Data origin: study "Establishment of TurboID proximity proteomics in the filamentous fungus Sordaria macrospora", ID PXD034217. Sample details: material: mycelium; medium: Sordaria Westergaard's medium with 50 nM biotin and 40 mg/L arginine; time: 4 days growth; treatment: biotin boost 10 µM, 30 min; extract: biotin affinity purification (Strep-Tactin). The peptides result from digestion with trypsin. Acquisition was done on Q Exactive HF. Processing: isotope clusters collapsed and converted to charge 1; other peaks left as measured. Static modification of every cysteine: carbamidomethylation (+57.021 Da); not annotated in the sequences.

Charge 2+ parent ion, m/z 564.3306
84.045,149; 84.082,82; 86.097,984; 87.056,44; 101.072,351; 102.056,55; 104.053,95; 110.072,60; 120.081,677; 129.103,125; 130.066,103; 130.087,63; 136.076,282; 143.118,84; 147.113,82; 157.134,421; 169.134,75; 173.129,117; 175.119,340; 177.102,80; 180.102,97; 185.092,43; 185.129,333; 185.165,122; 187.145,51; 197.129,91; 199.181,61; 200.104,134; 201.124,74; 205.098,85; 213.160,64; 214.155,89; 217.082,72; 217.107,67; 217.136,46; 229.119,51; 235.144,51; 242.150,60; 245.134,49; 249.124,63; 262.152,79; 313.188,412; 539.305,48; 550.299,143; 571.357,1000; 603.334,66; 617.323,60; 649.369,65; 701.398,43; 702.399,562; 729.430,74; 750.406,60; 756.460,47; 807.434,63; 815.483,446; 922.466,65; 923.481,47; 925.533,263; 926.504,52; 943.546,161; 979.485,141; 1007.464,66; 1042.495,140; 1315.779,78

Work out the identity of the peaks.
y1 +R 175.12
y5 571.36
y6 +M 702.40
y7 +I 815.48
y8 +Q 943.55
b2 +LA 185.13
b3 +Q 313.19
y8-H2O 925.53
b5-H2O 539.31
a2 157.13
int SL-CO 173.13
int PS 185.09
int LV-CO 185.17
int AQ 200.10
int SL 201.12
int LV 213.16
int QI-CO 214.16
int IM-CO 217.14
int QI 242.15
int IM 245.13
imm Q-NH3 84.05
imm L/I 86.10
imm Q 101.07
imm M 104.05

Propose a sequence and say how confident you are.
LAQIMPSLVR
Confidence: very high
Next best: -

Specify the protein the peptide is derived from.
Uncharacterized protein (SMACR_00141, A0A8S8ZJ23), residues 56 to 65.

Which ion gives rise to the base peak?
Ion: y5. m/z: 571.357. Corresponds to the last 5 residues (PSLVR), charge 1+.